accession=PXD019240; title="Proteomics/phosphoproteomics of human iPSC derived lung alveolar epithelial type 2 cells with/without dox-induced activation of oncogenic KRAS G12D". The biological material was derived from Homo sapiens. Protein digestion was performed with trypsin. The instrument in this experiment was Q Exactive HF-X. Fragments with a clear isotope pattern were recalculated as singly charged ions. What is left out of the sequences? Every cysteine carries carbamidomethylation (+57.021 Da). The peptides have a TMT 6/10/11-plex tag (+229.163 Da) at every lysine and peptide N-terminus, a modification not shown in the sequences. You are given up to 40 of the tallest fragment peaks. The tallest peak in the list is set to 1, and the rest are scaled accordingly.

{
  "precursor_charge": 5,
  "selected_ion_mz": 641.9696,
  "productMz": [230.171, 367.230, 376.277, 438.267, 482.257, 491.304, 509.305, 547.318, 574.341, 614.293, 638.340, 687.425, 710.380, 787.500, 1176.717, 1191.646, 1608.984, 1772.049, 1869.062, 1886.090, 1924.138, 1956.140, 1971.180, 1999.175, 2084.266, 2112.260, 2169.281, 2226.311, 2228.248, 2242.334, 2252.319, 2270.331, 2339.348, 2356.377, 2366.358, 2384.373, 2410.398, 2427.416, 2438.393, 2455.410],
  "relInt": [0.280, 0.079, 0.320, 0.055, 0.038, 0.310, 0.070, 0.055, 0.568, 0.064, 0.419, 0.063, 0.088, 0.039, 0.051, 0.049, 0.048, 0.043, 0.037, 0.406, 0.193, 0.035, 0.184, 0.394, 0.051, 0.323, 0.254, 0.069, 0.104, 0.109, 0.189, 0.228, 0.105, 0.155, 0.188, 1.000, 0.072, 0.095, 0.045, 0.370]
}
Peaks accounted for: y1 +K at 376.28, y2 +D at 491.30, y3 +M[+15.9949] at 638.34, b1 +H at 367.23, b2 +A at 438.27, b3 +A at 509.31, b5 +SN at 710.38, b9 at 1608.98, b10 +Y at 1772.05, b11 +N at 1886.09, b12 +I at 1999.18, b13 +L at 2112.26, b14 +G at 2169.28, b15 +T at 2270.33, b16 +N at 2384.37, b17 +A at 2455.41, y3-CH4SO at 574.34, y4-CH4SO at 687.43, b11-NH3 at 1869.06, b15-H2O at 2252.32, b16-H2O at 2366.36, b17-NH3 at 2438.39, a12 at 1971.18, a13 at 2084.27, a15 at 2242.33, a16 at 2356.38, a17 at 2427.42, int(PSKKYN) at 1176.72, whole tag at 230.17
Possible peptides:
* HAASNPSKKYNILGTNAIM[+15.9949]DK	very strong, 99%
PTMs: oxidation on M19; Molecular formula: C130[13C]16H241N33[15N]4O40S; Mass error: +0.5 ppm; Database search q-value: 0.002; Taxon: Homo sapiens; Precursor neutral mass: 3204.812 Da; Order taken from the database: S4-N5, P6-K9